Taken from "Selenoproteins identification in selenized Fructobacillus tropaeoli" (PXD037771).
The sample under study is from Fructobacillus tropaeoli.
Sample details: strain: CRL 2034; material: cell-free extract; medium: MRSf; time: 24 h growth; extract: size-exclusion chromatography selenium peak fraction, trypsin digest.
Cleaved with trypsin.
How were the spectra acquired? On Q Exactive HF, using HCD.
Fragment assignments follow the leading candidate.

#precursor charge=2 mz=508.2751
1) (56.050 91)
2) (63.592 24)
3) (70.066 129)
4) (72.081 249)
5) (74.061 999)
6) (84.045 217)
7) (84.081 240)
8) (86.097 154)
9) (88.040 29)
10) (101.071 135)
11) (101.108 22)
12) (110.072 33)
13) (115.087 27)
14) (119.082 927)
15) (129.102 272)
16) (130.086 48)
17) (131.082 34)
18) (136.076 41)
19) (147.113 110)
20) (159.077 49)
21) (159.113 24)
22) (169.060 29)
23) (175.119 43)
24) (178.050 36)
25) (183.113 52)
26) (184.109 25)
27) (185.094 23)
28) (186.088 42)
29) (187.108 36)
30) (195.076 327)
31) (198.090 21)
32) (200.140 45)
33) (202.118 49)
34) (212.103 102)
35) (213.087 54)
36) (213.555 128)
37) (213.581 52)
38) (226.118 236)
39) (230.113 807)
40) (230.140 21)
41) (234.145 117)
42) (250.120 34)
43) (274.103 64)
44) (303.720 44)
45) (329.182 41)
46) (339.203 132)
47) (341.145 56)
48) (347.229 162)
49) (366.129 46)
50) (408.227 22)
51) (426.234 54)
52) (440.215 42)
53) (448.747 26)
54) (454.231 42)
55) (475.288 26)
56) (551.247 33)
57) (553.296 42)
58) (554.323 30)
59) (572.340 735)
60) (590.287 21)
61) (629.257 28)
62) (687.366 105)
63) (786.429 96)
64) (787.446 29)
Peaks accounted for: y1 = 147.113; y2 = 234.145; y3 = 347.229; y4 = 475.288; y5 = 572.340; y6 = 687.366; y7 = 786.429; b2 = 230.113; b3 = 329.182; y1-H2O = 129.102; y1-NH3 = 130.086; y8-H2O++ = 448.747; b2-H2O = 212.103; b2-NH3 = 213.087; a1 = 74.061; a2 = 202.118; int. PQ = 226.118; int. PQL = 339.203; int. DPQ = 341.145; int. PQLS = 426.234; int. QVDP = 440.215; int. DPQL = 454.231; Imm-P = 70.066; Imm-V = 72.081; Imm-Q-NH3 = 84.045; Imm-K-NH3 = 84.081; Imm-L/I = 86.097; Imm-D = 88.040; Imm-Q = 101.071; Imm-K = 101.108
Peptide: TQVDPQLSK 99%
Chemical formula: C43H74N12O16 | Mass error: +1.1 ppm | Intensity explained: 69% | Bonds covered: 7 of 8 | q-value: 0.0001 | Measured neutral mass: 1014.536 Da